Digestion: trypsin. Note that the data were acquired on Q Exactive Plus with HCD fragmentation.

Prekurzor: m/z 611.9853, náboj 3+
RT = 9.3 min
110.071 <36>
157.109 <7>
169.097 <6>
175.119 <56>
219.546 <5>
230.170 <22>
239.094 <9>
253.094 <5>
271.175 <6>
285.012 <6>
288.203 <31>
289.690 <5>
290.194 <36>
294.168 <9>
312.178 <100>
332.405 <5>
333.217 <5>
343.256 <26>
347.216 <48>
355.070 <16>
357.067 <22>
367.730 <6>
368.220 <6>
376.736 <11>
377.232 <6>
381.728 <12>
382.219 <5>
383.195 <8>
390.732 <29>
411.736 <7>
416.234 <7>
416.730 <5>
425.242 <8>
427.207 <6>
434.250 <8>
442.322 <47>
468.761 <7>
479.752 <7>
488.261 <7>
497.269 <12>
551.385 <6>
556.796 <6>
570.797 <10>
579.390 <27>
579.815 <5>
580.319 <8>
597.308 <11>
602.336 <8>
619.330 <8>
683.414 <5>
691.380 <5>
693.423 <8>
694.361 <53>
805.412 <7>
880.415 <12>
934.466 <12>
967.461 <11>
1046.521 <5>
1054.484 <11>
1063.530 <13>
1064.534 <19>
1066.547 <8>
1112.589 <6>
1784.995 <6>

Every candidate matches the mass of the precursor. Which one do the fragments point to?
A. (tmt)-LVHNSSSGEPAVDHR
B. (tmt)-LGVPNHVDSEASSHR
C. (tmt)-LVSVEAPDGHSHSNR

Best fit: A
Match counts for b and y ions: 18 for A, 3 for B and 3 for C.

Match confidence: 0.99
Peak labels: 110.071 -> imm(H); 157.109 -> y1-H2O; 169.097 -> int. PA; 175.119 -> y1; 230.170 -> intact tag; 253.094 -> int. DH; 290.194 -> b3²⁺; 294.168 -> y2-H2O; 312.178 -> y2; 343.256 -> b1; 347.216 -> b4²⁺; 381.728 -> b5-H2O²⁺; 382.219 -> b5-NH3²⁺; 383.195 -> int. PAVD; 390.732 -> b5²⁺; 425.242 -> b6-H2O²⁺; 427.207 -> y3; 434.250 -> b6²⁺; 442.322 -> b2; 468.761 -> b7-H2O²⁺; 497.269 -> b8-H2O²⁺; 551.385 -> a3; 570.797 -> b9²⁺; 579.390 -> b3; 597.308 -> y5; 619.330 -> b10²⁺; 693.423 -> b4; 694.361 -> y6; 880.415 -> y8; 967.461 -> y9; 1054.484 -> y10